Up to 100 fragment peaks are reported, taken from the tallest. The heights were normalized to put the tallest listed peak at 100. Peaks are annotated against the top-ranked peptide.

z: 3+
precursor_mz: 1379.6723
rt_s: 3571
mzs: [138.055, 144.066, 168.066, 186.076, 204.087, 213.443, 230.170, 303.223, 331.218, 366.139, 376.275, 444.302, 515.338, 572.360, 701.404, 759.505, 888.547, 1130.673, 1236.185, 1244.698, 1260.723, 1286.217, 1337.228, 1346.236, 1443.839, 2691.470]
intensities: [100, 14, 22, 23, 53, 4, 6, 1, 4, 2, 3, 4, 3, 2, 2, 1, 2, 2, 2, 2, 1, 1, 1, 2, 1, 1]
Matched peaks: no assignments
Ranking: unknown
Precursor neutral mass: 4135.995 Da

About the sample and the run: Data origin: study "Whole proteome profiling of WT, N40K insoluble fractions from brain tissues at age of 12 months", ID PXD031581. The sample comes from Mus musculus. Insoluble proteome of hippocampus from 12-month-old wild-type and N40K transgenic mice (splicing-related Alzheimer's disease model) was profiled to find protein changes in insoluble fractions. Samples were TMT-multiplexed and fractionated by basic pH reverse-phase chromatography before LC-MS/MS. Recorded for this sample: run type: fraction series; material: hippocampus; time: 12 months of age; extract: RIPA-insoluble fraction (8 M urea, 2% SDS); tmt mix: wild type and N40K transgenic; fraction: 35. The digestion used trypsin. Which instrument and fragmentation? Q Exactive HF and HCD.